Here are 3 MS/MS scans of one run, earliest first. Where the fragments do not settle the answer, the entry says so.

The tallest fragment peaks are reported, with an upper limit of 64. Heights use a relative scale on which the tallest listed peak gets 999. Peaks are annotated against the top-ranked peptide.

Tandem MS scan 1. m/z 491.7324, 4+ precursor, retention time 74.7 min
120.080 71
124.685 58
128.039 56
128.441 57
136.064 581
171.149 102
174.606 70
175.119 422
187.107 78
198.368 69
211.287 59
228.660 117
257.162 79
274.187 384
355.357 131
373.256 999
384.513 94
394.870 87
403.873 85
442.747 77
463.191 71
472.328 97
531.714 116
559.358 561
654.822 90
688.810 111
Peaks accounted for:
175.12: y1 +R
274.19: y2 +V
373.26: y3 +V
257.16: y2-NH3
120.08: imm F
Candidate peptides:
#1 Y(+79.97)LAKT(+79.97)GET(+79.97)FVKLVVR [low, 50%]
#2 other [low, 50%]

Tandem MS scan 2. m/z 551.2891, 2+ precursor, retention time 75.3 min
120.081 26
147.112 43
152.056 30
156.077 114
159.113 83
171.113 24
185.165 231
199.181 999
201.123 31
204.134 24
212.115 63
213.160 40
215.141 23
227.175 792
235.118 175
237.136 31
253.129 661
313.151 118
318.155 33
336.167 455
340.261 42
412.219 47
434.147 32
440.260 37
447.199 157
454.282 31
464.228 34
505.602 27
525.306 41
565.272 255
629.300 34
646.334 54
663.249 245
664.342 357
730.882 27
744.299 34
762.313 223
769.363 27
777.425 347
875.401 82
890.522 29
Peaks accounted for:
156.08: y1 +H
253.13: y2 +P
434.15: y3 +T(+79.97)
663.25: y5 +TQ
762.31: y6 +V
875.40: y7 +I
227.18: b2 +IL
340.26: b3 +I
235.12: y2-H2O
336.17: y3-H3PO4
464.23: y4-H3PO4
565.27: y5-H3PO4
664.34: y6-H3PO4
744.30: y6-H2O
777.43: y7-H3PO4
890.52: y8-H3PO4
199.18: a2
185.17: int. IV-CO
201.12: int. VT
213.16: int. IV
Candidate peptides:
#1 ILIVTQT(+79.97)PH [very high, 99%]
Modifications: phosphorylation on T7
Precursor error: +0.5 ppm
Explained intensity: 84%
Taxon: Homo sapiens
Stretches of unproven order: T5-Q6

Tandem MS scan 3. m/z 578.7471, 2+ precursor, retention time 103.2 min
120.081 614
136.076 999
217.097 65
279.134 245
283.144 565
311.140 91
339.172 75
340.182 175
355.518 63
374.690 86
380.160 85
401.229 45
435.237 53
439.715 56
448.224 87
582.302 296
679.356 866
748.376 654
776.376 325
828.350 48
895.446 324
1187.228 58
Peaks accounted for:
279.13: y2 +PY
435.24: y3 +R
582.30: y4 +F
679.36: y5 +P
340.18: y5++
311.14: b2 +YF
748.38: y6-H3PO4
828.35: y6-H2O
374.69: y6-H3PO4++
895.45: y7-H3PO4
448.22: y7-H3PO4++
380.16: b3-H3PO4
283.14: a2
401.23: int. PFR
120.08: imm F
136.08: imm Y
Candidate peptides:
#1 YFS(+79.97)PFRPY [very high, 99%]
Modifications: phosphorylation on S3
Precursor error: +0.5 ppm
Explained intensity: 89%
Taxon: Homo sapiens
Stretches of unproven order: Y1-F2, P7-Y8

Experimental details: The origin of the sample is Homo sapiens. Sample conditions: strain: Nalm-6; material: leukaemia cells isolated from co-culture; health: acute lymphoblastic leukaemia; medium: RPMI 1640 with 10% FBS; extract: phosphopeptides (TiO2 enrichment). Digestion: trypsin. Spectra were acquired on Q Exactive.